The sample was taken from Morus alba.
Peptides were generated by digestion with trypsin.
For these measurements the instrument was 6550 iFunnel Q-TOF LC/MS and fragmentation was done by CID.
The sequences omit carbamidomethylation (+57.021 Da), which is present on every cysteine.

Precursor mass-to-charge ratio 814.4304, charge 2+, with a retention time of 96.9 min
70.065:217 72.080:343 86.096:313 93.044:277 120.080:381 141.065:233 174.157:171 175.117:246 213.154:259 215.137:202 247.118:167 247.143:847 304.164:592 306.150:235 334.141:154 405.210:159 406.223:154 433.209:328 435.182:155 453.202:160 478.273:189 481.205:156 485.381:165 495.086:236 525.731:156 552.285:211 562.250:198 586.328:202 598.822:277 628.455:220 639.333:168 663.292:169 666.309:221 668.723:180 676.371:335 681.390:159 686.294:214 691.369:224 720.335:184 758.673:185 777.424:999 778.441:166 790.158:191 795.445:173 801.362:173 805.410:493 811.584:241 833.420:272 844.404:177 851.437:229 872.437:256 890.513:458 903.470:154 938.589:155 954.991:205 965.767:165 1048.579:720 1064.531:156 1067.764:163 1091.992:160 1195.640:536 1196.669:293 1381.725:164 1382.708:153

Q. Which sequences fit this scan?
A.
  VFGEFGTITSAVLMR [confident, 99%]

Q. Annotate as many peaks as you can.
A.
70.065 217 ?
72.080 343 immonium V
86.096 313 immonium L/I
93.044 277 ?
120.080 381 immonium F
141.065 233 ?
174.157 171 ?
175.117 246 y1
213.154 259 ?
215.137 202 internal TI
247.118 167 ?
247.143 847 b2
304.164 592 b3
306.150 235 ?
334.141 154 internal FGE
405.210 159 a4
406.223 154 ?
433.209 328 b4
435.182 155 ?
453.202 160 ?
478.273 189 ?
481.205 156 internal FGEF
485.381 165 ?
495.086 236 ?
525.731 156 ?
552.285 211 ?
562.250 198 ?
586.328 202 ?
598.822 277 ?
628.455 220 ?
639.333 168 ?
663.292 169 ?
666.309 221 ?
668.723 180 ?
676.371 335 y6
681.390 159 ?
686.294 214 ?
691.369 224 y13++
720.335 184 b7-H2O
758.673 185 ?
777.424 999 y7
778.441 166 ?
790.158 191 ?
795.445 173 ?
801.362 173 ?
805.410 493 prec-H2O++
811.584 241 ?
833.420 272 b8-H2O
844.404 177 ?
851.437 229 b8
872.437 256 ?
890.513 458 y8
903.470 154 ?
938.589 155 ?
954.991 205 ?
965.767 165 ?
1048.579 720 y10
1064.531 156 ?
1067.764 163 ?
1091.992 160 ?
1195.640 536 y11
1196.669 293 ?
1381.725 164 y13
1382.708 153 ?

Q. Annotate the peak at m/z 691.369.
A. Ion y13++ is the peak at m/z 691.369: the last 13 residues (GEFGTITSAVLMR), charge 2+.

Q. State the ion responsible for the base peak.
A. That's y7 at m/z 777.424, in other words the last 7 residues (TSAVLMR), charge 1+.